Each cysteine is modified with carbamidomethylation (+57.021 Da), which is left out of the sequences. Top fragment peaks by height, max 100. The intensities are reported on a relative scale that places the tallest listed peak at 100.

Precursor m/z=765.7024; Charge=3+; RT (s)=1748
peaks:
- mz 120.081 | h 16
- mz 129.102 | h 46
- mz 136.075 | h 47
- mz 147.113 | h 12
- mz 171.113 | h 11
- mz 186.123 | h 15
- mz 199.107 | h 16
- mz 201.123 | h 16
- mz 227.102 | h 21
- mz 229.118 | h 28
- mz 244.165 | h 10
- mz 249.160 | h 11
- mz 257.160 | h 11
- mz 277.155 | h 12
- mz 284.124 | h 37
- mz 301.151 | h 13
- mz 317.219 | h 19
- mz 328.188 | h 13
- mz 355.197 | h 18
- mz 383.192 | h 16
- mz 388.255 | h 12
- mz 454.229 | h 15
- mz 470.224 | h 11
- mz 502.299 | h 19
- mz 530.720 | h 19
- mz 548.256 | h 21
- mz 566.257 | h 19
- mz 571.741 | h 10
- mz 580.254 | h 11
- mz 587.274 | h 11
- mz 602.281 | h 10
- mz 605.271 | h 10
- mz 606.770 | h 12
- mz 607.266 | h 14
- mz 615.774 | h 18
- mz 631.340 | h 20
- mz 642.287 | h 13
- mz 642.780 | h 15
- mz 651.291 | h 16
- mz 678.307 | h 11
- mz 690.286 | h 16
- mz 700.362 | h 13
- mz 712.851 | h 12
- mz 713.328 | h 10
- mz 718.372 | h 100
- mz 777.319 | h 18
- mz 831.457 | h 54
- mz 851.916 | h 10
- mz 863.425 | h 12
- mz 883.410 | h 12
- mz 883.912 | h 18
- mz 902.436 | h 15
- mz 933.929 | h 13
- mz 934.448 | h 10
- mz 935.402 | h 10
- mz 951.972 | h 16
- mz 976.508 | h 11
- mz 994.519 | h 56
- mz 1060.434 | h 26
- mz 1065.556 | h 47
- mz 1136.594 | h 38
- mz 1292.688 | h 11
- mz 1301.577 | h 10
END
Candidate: GDKGM[Oxidation]NASPEGVAAYLSENAGKL (confident, 99%)
Modifications: oxidation on M5 | Calculated monoisotopic mass: 2294.0849 Da | Matched intensity: 69% | Precursor neutral mass: 2294.085 Da | Order not shown by the fragments: G1-K3, G4-A7, P9-E10, G21-L23
Fragment matches:
y3	317.219
y4	388.255
y5	502.299
y6	631.340
y7	718.372
y8	831.457
y9	994.519
y10	1065.556
y11	1136.594
y13	1292.688
b3	301.151
b7	690.286
b8	777.319
b11	1060.434
b11++	530.720
b12++	580.254
b13++	615.774
b14	1301.577
b14++	651.291
y7-H2O	700.362
y9-H2O	976.508
b3-NH3	284.124
b12-NH3++	571.741
b13-H2O++	606.770
b13-NH3++	607.266
b14-H2O++	642.287
b14-NH3++	642.780
int(VA)	171.113
int(KG)	186.123
int(PE-CO)	199.107
int(LS)	201.123
int(PE)	227.102
int(YL-CO)	249.160
int(AGK)	257.160
int(YL)	277.155
int(PEGV)	383.192
int(PEGVA)	454.229
imm. Y	136.075

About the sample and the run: The sample: material: biological traces on historical clothing; extract: SDS-PAGE single band, trypsin digest. The protein sample was treated with trypsin for digestion. Instrument of acquisition: Orbitrap Astral.